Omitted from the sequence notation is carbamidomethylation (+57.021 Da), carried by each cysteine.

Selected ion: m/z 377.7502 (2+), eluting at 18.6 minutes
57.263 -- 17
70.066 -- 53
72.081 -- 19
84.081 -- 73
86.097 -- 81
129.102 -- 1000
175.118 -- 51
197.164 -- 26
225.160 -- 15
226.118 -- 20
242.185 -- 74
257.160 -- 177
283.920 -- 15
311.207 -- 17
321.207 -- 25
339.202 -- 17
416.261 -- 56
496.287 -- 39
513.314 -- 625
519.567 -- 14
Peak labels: 175.118 = y1 +R, 416.261 = y4 +GAI, 513.314 = y5 +P, 257.160 = y5++, 321.207 = y6++ +K, 242.185 = b2 +LK, 496.287 = y5-NH3, 225.160 = b2-NH3, 226.118 = internal PGA, 339.202 = internal PGAI, 70.066 = imm. P, 84.081 = imm. K-NH3, 86.097 = imm. L/I
Assignment: LKPGAIR (prob. 0.99)
Mods: none
Calculated mass: 753.4861 Da
Error: -0.3 ppm
Backbone bonds with an ion: 4 of 6
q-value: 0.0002
From protein: Oxalate decarboxylase (BATR1942_14555, A0ABN3ZFJ5)
Protein's organism: Bacillus atrophaeus
Observed mass: 753.486 Da
Order not shown by the fragments: G4-I6

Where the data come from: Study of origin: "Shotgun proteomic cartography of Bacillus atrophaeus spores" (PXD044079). The sample was taken from Bacillus atrophaeus ATCC 9372. Sample details: strain: ATCC 9372; material: spores; extract: SDS-PAGE single band, trypsin digest. Protease used: trypsin. Instrument of acquisition: Q Exactive HF.